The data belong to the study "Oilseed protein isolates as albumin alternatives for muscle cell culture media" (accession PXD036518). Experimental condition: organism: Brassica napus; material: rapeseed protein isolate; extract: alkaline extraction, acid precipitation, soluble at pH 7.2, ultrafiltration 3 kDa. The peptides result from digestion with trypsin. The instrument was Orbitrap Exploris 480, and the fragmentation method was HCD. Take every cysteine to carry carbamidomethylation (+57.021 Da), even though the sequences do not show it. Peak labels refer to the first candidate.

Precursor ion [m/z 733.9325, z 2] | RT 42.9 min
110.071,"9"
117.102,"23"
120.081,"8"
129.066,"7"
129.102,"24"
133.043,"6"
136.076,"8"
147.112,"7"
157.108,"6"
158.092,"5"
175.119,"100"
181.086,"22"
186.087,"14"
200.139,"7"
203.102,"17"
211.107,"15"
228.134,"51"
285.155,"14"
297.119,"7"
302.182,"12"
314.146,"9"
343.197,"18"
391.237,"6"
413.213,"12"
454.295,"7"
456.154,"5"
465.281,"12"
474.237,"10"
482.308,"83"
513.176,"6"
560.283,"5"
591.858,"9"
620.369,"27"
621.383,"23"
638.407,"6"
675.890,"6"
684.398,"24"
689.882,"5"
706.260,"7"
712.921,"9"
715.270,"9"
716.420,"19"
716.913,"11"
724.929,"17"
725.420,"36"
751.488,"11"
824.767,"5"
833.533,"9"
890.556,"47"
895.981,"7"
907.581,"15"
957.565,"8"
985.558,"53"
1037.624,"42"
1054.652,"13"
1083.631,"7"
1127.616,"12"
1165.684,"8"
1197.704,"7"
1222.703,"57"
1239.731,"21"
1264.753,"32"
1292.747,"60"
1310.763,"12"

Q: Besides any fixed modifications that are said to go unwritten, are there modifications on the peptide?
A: Negative.

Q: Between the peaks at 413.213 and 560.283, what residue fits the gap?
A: The match is phenylalanine (F): gap 147.070, residue mass 147.068.

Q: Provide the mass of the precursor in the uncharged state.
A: In daltons, 1465.850, from (m/z − 1.00728) × 2.

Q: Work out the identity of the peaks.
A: 120.081 (Imm-F); 157.108 (y1-H2O); 158.092 (y1-NH3); 175.119 (y1); 186.087 (internal QG); 200.139 (a2); 211.107 (b2-NH3); 228.134 (b2); 285.155 (b3); 314.146 (internal QGQ); 413.213 (b4); 454.295 (y8++); 465.281 (y4-NH3); 482.308 (y4); 560.283 (b5); 591.858 (y10++); 620.369 (y11++); 621.383 (y5-NH3); 638.407 (y5); 675.890 (y12-NH3++); 684.398 (y12++); 724.929 (precursor-H2O++); 725.420 (precursor-NH3++); 751.488 (y6); 833.533 (y7-NH3); 890.556 (y8-NH3); 907.581 (y8); 957.565 (a9); 985.558 (b9); 1037.624 (y9-NH3); 1054.652 (y9); 1165.684 (y10-NH3); 1222.703 (y11-NH3); 1239.731 (y11); 1264.753 (a12); 1292.747 (b12)

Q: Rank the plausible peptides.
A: VQGQFGVIRPPLR
Assignment confidence: secure, 99%

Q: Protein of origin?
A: Cruciferin CRU4 (CRU4, P33522, Brassica napus), residues 251 to 263; the same sequence is also encoded elsewhere (other genes: 5).